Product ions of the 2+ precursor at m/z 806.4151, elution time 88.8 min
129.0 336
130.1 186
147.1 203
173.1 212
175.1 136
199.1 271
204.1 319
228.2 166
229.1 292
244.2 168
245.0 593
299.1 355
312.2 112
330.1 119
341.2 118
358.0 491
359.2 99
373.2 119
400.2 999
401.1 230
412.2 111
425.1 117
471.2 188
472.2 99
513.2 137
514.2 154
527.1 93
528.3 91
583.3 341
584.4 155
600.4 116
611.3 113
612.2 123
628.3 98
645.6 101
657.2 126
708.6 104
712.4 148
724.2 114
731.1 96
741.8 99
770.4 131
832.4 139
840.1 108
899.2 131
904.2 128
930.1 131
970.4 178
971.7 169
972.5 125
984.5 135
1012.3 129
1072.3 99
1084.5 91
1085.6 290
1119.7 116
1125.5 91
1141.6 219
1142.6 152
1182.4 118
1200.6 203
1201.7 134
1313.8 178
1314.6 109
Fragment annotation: y_1 (147.1) | y_2 (204.1) | y_4 (400.2) | y_6 (584.4) | y_11 (1084.5) | y_12 (1141.6) | b_2 (229.1) | b_3 (358.0) | b_4 (471.2) | y_1-H2O (129.0) | a_3 (330.1) | b_3 13C (359.2) | y_4 13C (401.1) | y_12 13C (1142.6)
Top hit: [+42.0106]-ADEIGNGDTLALPVGK
Reliability: 0.99
Mass error: +0.3 ppm | Intensity explained: 34% | Bond coverage: 8 of 15 | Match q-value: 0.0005 | Precursor neutral mass: 1610.816 Da

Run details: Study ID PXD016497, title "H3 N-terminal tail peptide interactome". Sample: Xenopus laevis. Experimental condition: material: egg extract; extract: biotinylated H3.3 N-terminal tail peptide pull-down, streptavidin beads. The proteins had been digested by trypsin. Instrument: Orbitrap Fusion, HCD. The fragment scans are low resolution (about ±0.5 m/z).